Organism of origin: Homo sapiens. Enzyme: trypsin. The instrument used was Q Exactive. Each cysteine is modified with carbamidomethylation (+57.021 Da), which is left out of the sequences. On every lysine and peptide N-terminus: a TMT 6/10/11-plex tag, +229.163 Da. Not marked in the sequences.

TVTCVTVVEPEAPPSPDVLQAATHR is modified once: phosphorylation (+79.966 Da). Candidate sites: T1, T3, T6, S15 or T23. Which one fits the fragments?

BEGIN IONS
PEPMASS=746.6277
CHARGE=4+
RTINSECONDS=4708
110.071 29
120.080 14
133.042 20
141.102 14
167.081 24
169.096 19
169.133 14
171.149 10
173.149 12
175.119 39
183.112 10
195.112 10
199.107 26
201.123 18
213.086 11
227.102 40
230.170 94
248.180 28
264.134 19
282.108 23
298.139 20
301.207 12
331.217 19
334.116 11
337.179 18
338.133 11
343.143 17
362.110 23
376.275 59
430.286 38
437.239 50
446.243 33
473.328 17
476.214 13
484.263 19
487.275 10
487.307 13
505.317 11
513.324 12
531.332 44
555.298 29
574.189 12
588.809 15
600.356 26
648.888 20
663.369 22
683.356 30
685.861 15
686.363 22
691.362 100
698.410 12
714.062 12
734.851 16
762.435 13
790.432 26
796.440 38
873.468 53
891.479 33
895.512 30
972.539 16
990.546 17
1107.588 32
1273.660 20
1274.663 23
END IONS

It is S15, and not T23, that fits y7 at 796.440, y8 at 895.512 and y10 at 1107.588. The modification must be on S15, not on T6, to fit y13(2+) at 734.851, b6 at 891.479 and b7 at 990.546. b3 at 531.332, b4 at 691.362 and b6 at 891.479 can be explained by S15 but not by T3. The answer is S15, corresponding to TVTCVTVVEPEAPPS[+79.9663]PDVLQAATHR.

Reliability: 0.99
Marked peaks: b4 (691.36), whole tag (230.17), b6-18 (873.47), b3 (531.33), int. EP (227.10), y1 (175.12), y7 (796.44), b2 (430.29), b6 (891.48), y10 (1107.59), y8 (895.51), y6 (683.36), y5 (555.30), imm H (110.07), int. EP-28 (199.11), b5 (790.43), int. PPS[+79.9663] (362.11), y12-98 13C (1274.66), y13-98(2+) 13C (686.36), a4 (663.37), int. PEA (298.14), y12-98 (1273.66), imm C(cam) (133.04), y4 (484.26), int. AP (169.10), b1 (331.22), int. VT (201.12), b7 (990.55), y13(2+) (734.85), b7-18 (972.54), y13-98(2+) (685.86), y11-98(2+) (588.81), int. AP-28 (141.10), a5 (762.44), b3-18 (513.32), int. PPS[+79.9663]PD (574.19), int. PD (213.09), int. VT-18 (183.11), int. PP (195.11)